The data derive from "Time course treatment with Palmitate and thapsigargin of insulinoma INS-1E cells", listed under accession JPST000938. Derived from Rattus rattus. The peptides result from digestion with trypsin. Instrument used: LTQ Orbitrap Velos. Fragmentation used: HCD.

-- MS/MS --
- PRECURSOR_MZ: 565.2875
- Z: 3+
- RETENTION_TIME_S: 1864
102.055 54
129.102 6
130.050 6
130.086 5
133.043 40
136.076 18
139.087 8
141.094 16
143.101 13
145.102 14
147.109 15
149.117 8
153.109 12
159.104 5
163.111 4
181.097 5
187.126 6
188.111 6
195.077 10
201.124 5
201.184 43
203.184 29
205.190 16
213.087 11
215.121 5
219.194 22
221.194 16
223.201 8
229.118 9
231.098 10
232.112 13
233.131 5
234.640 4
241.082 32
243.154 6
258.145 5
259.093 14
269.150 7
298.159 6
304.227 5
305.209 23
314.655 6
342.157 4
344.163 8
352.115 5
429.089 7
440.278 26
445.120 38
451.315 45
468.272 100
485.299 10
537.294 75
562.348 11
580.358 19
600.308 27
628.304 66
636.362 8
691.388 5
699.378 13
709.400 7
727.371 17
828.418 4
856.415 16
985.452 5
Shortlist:
#1 (+304.21)-YC(+57.02)VEEEEK(+304.21), probability 0.99
Modifications: an iTRAQ 8-plex tag on the N-terminus, carbamidomethylation on C2 and an iTRAQ 8-plex tag on K8 | Precursor error: -4.9 ppm | Protein match: General transcription factor II-I (Gtf2i, Q5U2Y1) | Residues whose order the peaks leave open: none
Marked peaks:
  468.272 b1
  628.304 b2
  102.055 immonium E
  451.315 y1
  133.043 immonium C(cam)
  600.308 a2
  440.278 a1
  305.209 intact tag
  580.358 y2
  136.076 immonium Y
  727.371 b3
  856.415 b4
  699.378 a3
  562.348 y2-H2O
  709.400 y3
  985.452 b5
  691.388 y3-H2O
  828.418 a4